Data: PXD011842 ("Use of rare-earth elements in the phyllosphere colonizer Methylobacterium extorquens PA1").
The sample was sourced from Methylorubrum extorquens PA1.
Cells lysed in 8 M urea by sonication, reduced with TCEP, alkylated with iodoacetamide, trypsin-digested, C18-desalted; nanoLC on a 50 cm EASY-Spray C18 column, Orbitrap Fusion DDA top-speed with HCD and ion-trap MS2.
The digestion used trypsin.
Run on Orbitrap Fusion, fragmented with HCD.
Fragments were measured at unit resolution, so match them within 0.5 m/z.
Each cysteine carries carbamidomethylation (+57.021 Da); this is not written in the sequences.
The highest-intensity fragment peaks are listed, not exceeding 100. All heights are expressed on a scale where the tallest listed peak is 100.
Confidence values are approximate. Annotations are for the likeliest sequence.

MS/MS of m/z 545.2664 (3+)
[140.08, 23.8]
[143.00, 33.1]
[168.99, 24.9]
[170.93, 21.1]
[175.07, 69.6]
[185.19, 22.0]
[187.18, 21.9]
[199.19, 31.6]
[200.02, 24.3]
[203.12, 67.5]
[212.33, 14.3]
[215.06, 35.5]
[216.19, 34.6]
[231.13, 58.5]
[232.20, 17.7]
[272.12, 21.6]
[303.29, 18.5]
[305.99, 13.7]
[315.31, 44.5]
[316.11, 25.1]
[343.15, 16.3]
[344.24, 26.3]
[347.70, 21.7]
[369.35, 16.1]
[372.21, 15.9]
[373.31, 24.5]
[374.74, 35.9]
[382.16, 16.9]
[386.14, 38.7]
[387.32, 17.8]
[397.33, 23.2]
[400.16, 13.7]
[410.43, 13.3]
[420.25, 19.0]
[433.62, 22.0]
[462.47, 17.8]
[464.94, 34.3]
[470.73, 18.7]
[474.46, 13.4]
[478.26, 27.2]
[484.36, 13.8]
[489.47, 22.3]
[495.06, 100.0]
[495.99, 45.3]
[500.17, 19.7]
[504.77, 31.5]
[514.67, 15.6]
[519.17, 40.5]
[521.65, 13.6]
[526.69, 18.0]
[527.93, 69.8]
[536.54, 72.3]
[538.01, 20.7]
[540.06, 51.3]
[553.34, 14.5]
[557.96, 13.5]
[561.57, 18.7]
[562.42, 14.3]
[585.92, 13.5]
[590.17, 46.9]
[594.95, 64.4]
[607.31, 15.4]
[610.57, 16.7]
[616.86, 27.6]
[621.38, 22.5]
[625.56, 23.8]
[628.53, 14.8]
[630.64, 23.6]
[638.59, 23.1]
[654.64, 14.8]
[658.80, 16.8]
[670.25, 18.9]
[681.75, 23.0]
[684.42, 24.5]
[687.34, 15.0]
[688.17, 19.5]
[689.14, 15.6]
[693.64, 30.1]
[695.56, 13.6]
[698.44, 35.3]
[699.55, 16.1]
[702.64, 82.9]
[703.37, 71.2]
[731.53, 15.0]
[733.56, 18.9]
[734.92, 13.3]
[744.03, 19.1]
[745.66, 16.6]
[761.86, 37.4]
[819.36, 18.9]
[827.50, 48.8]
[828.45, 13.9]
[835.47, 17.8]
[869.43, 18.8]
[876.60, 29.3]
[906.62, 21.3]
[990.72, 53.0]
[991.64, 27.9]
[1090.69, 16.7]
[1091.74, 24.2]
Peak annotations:
- y1, 175.07
- y6, 698.44
- y7, 827.50
- y8, 990.72
- y10++, 594.95
- y12++, 658.80
- y13++, 702.64
- b2, 231.13
- a2, 203.12
- y11++ or b12++, 630.64
- y6 13C, 699.55
- y7 13C, 828.45
- y8 13C, 991.64
Proposed sequence: TESGAVVYEHVSAER, probability 99%
Molecular formula: C69H108N20O26; Calculated monoisotopic mass: 1632.7744 Da; Precursor error: +1.8 ppm; Explained intensity: 21%; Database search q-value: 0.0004; Measured neutral mass: 1632.777 Da; Stretches of unproven order: T1-E2, G4-A5, H10-E14